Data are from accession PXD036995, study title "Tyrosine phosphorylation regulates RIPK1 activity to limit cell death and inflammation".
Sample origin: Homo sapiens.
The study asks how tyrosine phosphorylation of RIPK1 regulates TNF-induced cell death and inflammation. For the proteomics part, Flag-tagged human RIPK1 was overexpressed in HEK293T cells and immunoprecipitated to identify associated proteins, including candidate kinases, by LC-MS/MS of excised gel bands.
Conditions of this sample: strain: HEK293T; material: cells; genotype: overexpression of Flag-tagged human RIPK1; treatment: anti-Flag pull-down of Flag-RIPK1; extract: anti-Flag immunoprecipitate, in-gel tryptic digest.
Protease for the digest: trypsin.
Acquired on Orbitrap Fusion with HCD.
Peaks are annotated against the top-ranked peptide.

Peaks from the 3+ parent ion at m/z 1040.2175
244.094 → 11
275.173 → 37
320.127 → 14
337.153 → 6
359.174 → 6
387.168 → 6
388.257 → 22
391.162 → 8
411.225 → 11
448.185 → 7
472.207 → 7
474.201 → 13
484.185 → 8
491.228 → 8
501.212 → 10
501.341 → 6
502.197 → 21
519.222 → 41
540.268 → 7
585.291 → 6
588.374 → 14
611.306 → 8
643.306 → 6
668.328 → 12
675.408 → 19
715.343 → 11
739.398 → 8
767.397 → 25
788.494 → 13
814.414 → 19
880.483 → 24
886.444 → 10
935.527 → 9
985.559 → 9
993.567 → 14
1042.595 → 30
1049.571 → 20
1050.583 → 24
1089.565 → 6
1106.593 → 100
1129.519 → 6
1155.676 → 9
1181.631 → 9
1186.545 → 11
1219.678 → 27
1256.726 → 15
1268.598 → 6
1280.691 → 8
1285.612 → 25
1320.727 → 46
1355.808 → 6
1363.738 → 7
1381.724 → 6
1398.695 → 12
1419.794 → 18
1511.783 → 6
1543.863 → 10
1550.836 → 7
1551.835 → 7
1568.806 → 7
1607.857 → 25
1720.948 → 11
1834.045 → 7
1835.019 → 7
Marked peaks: y3 = 275.173, y4 = 388.257, y5 = 501.341, y6 = 588.374, y7 = 675.408, y8 = 788.494, y9 = 935.527, y10 = 1049.571, y11 = 1106.593, y12 = 1219.678, y13 = 1320.727, y14 = 1419.794, y15 = 1550.836, y16 = 1607.857, y17 = 1720.948, b3 = 320.127, b4 = 448.185, b5 = 519.222, b7 = 715.343, b8 = 814.414, b11 = 1129.519, b12 = 1186.545, b13 = 1285.612, b14 = 1398.695, b15 = 1511.783, b16 = 1568.806, y11-CH4SO = 1042.595, y11-NH3 = 1089.565, y12-CH4SO = 1155.676, y13-CH4SO = 1256.726, y16-CH4SO = 1543.863, b5-H2O = 501.212, b5-NH3 = 502.197, a5 = 491.228, internal-DQ = 244.094, internal-FDQ = 391.162, internal-PVVD = 411.225, internal-PVVDE = 540.268, internal-PVVDEA = 611.306, y10 M+1 = 1050.583, y15 M+1 = 1551.835
Best candidate: GFDQAPVVDEAGVILGMVTLGNM(ox)LSSLLAGK, 99%
Chemical formula: C137H228N34O44S2; Theoretical neutral mass: 3117.6090 Da; Error: +6.9 ppm; Share of listed intensity explained: 77%; Backbone bonds with an ion: 23 of 30; Source protein: Cystathionine beta-synthase (CBS, P35520); Protein positions: 442-472; Taxon: Homo sapiens; Order not fixed by the main ion series: G1-D3, P6-V7, D9-A11, A29-K31